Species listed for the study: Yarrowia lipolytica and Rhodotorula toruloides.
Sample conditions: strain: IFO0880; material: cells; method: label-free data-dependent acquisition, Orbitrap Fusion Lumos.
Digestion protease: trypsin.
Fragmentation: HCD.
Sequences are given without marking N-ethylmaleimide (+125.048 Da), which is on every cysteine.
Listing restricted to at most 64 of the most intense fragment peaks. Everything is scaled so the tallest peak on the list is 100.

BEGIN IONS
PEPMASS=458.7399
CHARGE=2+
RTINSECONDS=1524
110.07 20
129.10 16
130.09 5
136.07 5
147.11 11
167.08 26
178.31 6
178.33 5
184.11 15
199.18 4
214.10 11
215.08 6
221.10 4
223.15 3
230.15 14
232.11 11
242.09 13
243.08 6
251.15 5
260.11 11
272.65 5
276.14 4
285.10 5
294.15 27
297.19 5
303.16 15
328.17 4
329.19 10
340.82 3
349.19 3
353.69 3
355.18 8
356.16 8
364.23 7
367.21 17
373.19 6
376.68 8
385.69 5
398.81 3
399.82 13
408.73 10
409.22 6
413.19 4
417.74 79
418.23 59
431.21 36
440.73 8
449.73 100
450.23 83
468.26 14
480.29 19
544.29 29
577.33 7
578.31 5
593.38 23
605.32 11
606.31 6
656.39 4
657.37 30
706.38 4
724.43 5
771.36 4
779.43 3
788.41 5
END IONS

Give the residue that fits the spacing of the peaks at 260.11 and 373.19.
It works out to 113.08, which fits leucine or isoleucine (L/I) (residue mass 113.08).

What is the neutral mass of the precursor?
915.465 Da = 2 × (m/z − 1.00728).

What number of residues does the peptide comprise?
The peptide is 7 residues long.

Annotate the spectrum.
y1 +K = 147.11, y2 +M[+15.9949] = 294.15, y3 +H = 431.21, y4 +L = 544.29, y4 2+ = 272.65, y5 +I = 657.37, y5 2+ = 329.19, y6 +M = 788.41, b2 +QM = 260.11, b3 +I = 373.19, b6 2+ +LHM[+15.9949] = 385.69, y1-H2O = 129.10, y1-NH3 = 130.09, y2-CH4SO = 230.15, y2-H2O = 276.14, y3-CH4SO = 367.21, y3-H2O = 413.19, y4-CH4SO = 480.29, y5-CH4SO = 593.38, y5-CH4SO 2+ = 297.19, b2-H2O = 242.09, b2-NH3 = 243.08, b3-H2O = 355.18, b3-NH3 = 356.16, b4-H2O = 468.26, b5-H2O = 605.32, b5-NH3 = 606.31, b5-H2O 2+ = 303.16, b6-H2O 2+ = 376.68, a2 = 232.11, prec-H2O 2+ = 449.73, prec-NH3 2+ = 450.23, int LH-CO = 223.15, int LH = 251.15, int HM[+15.9949] = 285.10, int ILH = 364.23, H immonium = 110.07

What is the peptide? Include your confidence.
QMILHM[+15.9949]K [0.99]

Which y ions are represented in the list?
y1, y2, y3, y4, y5 and y6.